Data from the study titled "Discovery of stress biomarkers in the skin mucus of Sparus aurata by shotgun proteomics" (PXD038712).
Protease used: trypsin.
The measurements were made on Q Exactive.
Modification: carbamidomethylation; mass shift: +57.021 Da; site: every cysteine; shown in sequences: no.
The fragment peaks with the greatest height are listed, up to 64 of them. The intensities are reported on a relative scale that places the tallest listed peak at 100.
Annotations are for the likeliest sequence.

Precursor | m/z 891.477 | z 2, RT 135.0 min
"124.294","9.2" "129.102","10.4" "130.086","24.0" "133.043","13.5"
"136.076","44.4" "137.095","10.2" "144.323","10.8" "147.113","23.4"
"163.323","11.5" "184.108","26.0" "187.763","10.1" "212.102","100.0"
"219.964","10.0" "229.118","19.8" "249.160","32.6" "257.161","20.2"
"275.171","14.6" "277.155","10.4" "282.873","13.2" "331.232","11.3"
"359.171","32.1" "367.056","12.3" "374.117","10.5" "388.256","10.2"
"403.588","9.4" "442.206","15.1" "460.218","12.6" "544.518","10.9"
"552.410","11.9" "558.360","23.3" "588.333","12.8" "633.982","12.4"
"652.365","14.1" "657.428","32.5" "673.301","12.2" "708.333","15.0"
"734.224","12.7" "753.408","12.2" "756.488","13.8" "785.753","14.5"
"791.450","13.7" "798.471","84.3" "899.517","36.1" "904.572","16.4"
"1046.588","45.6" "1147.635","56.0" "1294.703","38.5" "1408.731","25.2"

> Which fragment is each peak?
internal PN = 212.102; y7 = 798.471; y10 = 1147.635; y9 = 1046.588; Imm-Y = 136.076; y11 = 1294.703; y8 = 899.517; a2 = 249.160; internal PNF = 359.171; internal PN-CO = 184.108; y1-NH3 = 130.086; y1 = 147.113; internal PNFTFT = 708.333; internal PLQEAI = 652.365; y5 = 588.333; internal PNFT = 460.218; y13++ = 753.408; y3 = 331.232; y1-H2O = 129.102; b2 = 277.155

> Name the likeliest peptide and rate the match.
#1 YLPNFTFTPLQEAIK [99%]

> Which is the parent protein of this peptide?
GDP-L-fucose synthase (GFUS, A0A671VRG1), residues 345 to 359.